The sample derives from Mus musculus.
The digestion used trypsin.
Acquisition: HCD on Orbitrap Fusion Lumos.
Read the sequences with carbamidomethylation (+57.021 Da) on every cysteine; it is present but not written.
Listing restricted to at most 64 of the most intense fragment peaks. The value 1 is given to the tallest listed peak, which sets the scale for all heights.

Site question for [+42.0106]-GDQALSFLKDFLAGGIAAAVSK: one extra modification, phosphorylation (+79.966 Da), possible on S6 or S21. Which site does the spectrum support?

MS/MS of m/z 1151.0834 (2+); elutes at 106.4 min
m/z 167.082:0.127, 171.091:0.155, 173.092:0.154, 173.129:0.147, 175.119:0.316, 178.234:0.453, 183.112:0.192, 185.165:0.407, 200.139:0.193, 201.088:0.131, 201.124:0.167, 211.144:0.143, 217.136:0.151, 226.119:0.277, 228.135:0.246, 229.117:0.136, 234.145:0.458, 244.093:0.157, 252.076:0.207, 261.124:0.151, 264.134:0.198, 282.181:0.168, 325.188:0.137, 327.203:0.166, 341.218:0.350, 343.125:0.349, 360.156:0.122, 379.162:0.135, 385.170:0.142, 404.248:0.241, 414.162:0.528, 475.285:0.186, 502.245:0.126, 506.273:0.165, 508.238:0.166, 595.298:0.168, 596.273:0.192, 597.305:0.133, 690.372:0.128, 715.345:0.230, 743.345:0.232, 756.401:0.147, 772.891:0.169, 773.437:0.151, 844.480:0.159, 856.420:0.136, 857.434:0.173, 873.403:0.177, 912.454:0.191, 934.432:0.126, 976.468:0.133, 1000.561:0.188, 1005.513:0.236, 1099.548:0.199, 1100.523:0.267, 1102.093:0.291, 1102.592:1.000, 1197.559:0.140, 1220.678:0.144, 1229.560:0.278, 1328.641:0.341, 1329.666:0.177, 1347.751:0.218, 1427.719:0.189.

The fragment evidence, y2 at 234.145, y4 at 404.248 and y14 at 1347.751, agrees with S6 but not with S21. The site turns out to be S6: [+42.0106]-GDQALS[+79.9663]FLKDFLAGGIAAAVSK.

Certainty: almost certain
Peak annotations: 234.145 y2; 404.248 y4; 475.285 y5; 773.437 y9; 844.480 y10; 1347.751 y14; 343.125 b3; 414.162 b4; 596.273 b6-H3PO4; 743.345 b7-H3PO4; 856.420 b8-H3PO4; 1099.548 b10-H3PO4; 772.891 b15-H3PO4 2+; 976.468 b19-NH3 2+; 1102.093 p-H3PO4 2+; 228.135 GGI internal; 327.203 IAAA internal